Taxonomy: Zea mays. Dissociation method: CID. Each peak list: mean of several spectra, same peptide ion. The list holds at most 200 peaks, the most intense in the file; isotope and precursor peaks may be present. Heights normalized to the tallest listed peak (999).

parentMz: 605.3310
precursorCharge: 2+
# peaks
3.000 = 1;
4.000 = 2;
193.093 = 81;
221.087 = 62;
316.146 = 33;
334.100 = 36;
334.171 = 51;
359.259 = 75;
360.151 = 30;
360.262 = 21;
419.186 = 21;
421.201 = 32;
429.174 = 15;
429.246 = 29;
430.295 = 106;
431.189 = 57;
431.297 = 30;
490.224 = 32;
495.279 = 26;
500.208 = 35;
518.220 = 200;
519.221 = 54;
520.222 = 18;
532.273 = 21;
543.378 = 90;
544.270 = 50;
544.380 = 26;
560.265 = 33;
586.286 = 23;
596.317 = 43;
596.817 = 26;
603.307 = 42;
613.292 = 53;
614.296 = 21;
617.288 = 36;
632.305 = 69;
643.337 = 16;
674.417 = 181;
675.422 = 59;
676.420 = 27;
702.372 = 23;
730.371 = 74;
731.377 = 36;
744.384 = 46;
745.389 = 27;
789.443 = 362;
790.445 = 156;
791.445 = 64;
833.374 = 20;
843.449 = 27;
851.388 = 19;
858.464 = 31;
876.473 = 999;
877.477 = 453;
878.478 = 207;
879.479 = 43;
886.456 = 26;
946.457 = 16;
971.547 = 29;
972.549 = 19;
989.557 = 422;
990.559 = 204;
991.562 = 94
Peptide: GYLSDMLALVK (confidence 99%)
Theoretical neutral mass: 1208.6475 Da
Explained intensity: 86%
Backbone bonds with an ion: 7 of 10
Order taken from the database: G1-Y2, L9-K11
Explained peaks:
mz,ion
876.473,y8
877.477,y8 isotope
989.557,y9
789.443,y7
878.478,y8 2nd isotope
990.559,y9 isotope
518.220,b5-H2O
674.417,y6
790.445,y7 isotope
430.295,y4
991.562,y9 2nd isotope
543.378,y5
193.093,a2
359.259,y3
791.445,y7 2nd isotope
221.087,b2
675.422,y6 isotope
431.189,int(DMLA)
519.221,b5-H2O isotope
334.171,b3
596.317,precursor-H2O++
879.479,y8 3rd isotope
334.100,int(SDM)
316.146,int(LSD)
421.201,b4
858.464,y8-H2O
360.151,int(DML)
431.297,y4 isotope
429.246,int(MLAL)
971.547,y9-H2O
676.420,y6 2nd isotope
495.279,y9++
544.380,y5 isotope
596.817,precursor-H2O++ isotope
360.262,y3 isotope
833.374,b8-H2O
851.388,b8
972.549,y9-H2O isotope
520.222,b5-H2O 2nd isotope
946.457,b9-H2O